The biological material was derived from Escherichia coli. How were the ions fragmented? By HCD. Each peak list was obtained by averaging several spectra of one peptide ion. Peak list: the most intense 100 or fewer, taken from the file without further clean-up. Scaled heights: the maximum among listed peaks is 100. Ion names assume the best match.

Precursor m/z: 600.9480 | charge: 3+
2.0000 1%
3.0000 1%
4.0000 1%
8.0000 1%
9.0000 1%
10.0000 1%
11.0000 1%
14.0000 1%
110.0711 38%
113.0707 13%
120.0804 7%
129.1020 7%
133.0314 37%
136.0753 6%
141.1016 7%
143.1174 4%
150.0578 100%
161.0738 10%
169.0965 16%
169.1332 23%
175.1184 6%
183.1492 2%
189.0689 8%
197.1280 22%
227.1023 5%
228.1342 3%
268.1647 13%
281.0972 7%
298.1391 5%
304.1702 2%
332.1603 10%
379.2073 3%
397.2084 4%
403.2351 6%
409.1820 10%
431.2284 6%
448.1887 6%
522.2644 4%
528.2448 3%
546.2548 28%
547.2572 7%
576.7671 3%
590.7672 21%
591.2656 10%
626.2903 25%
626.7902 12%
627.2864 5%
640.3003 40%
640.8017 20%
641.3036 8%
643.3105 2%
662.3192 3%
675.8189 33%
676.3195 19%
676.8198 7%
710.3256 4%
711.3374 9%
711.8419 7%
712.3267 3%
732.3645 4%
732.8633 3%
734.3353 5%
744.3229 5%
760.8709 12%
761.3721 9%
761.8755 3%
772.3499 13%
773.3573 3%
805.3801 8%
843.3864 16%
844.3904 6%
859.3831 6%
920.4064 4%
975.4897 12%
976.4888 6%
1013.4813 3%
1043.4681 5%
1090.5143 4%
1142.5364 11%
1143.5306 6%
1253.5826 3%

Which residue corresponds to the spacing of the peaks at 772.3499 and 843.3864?
The difference is 71.0365, which corresponds to alanine (A), residue mass 71.0371.

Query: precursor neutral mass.
1799.822 Da, calculated as (m/z − 1.00728) × 3.

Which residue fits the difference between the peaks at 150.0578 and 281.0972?
They sit 131.0394 apart, and that matches methionine (M) (residue mass 131.0405).

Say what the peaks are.
y1 150.0578 | y2 281.0972 | y8 859.3831 | b2 197.1280 | b3 268.1647 | b4 431.2284 | b5 546.2548 | b6 643.3105 | b7 772.3499 | b8 843.3864 | b11 1142.5364 | b12 2+ 640.3003 | b13 2+ 675.8189 | b14 2+ 732.3645 | b15 2+ 760.8709 | b5-H2O 528.2448 | a2 169.1332 | a4 403.2351 | int. PA-CO 141.1016 | int. GM-CO 161.0738 | int. PA 169.0965 | int. GM 189.0689 | int. PE 227.1023 | int. PEA 298.1391 | int. PAY 332.1603 | int. HAIG 379.2073 | int. PEAV 397.2084 | int. AEHA 409.1820 | immonium H 110.0711 | immonium Y 136.0753 | b5 iso1 547.2572 | b12 2+ iso1 640.8017 | b12 2+ iso2 641.3036 | b13 2+ iso1 676.3195 | b13 2+ iso2 676.8198 | b14 2+ iso1 732.8633 | b15 2+ iso1 761.3721 | b15 2+ iso2 761.8755 | b7 iso1 773.3573 | b8 iso1 844.3904 | b11 iso1 1143.5306

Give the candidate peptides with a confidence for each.
VPAYDPEAVAEHAIGMM
Match probability: 95%

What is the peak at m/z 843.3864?
At m/z 843.3864 the ion is b8, which denotes the first 8 residues (VPAYDPEA), charge 1+.

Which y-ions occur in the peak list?
y1, y2 and y8.

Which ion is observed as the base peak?
mz=150.0578; ion=y1; description=the last residue (M), charge 1+